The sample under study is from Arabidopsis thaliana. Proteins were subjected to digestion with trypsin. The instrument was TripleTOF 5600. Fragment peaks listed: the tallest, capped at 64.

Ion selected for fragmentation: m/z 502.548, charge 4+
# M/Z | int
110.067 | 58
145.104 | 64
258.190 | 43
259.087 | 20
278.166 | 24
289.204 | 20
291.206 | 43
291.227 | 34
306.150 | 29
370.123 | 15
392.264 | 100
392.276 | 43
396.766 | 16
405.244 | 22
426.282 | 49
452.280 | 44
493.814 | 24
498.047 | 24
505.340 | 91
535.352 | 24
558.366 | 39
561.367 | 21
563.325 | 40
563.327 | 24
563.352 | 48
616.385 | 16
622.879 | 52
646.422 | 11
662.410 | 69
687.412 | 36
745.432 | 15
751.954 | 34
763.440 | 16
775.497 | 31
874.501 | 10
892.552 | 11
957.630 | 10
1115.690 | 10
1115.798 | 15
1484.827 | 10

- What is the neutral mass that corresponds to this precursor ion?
  Applying (m/z − 1.00728) × 4 yields 2006.163 Da.

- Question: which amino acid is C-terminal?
  Residue: lysine (K).

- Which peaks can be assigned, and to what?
  392.264 = y2+ +TK[iTRAQ4plex] | 505.340 = y3+ +L | 763.440 = y5+ +EE | 258.190 = b1+ +[iTRAQ4plex]-I | 426.282 = b3+ +PA | 563.352 = b4+ +H | 662.410 = b5+ +V | 775.497 = b6+ +L | 452.280 = b7++ +Q | 1115.690 = b9+ +VI | 558.366 = b9++ | 622.879 = b10++ +E | 687.412 = b11++ +E | 616.385 = y4-H2O+ | 745.432 = y5-H2O+ | 1484.827 = b12-H2O+ | 535.352 = a4+ | 498.047 = precursor-H2O++++

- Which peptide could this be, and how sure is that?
  [iTRAQ4plex]-IPAHVLQVIEEELTK[iTRAQ4plex]
Confidence: very high
Next best: nothing close

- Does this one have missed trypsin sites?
  Count: 0.